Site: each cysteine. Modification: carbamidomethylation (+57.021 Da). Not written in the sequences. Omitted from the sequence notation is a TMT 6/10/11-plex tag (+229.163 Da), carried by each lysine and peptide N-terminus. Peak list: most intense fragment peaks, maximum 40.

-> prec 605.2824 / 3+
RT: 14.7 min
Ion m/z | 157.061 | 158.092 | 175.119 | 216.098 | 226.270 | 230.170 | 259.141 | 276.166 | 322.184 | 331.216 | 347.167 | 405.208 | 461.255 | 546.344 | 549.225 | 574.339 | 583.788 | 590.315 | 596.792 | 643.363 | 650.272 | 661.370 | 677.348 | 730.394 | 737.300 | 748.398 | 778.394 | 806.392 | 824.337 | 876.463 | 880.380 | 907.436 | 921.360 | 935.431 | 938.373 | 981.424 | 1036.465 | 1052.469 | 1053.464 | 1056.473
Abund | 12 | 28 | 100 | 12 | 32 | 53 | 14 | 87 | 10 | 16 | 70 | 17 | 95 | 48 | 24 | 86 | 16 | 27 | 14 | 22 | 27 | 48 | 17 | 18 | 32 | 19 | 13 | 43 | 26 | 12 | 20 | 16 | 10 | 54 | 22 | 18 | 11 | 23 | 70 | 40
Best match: SSGISSQNSSTSDGDR - 99%
Formula: C66[13C]4H117N22[15N]O33
Theoretical neutral mass: 1812.8289 Da
Precursor error: -1.9 ppm
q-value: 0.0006
Protein: CDKN2A-interacting protein (CDKN2AIP, Q9NXV6)
Position in protein: 193-208
Protein's organism: Homo sapiens
Measured neutral mass: 1812.825 Da
Residues the ladder does not order: S1-G3, S12-D13, G14-D15
Annotated peaks: y1-NH3+ (158.092), y1+ (175.119), int. SQ (216.098), whole tag (230.170), y3+ (347.167), b3+ (461.255), a4+ (546.344), y5+ (549.225), b4+ (574.339), b5-H2O+ (643.363), y6+ (650.272), b5+ (661.370), b6-H2O+ (730.394), y7+ (737.300), b6+ (748.398), y8+ (824.337), b7+ (876.463), y9-NH3+ (921.360), y9+ (938.373)

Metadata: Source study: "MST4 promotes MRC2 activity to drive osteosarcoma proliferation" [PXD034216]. Sample: Homo sapiens. The sample: strain: SaOS-2; material: osteosarcoma cells; tmt mix: MST4 overexpression and empty vector control, three replicates each. Protease for the digest: trypsin. The measurements used Orbitrap Fusion as the mass spectrometer and HCD for fragmentation.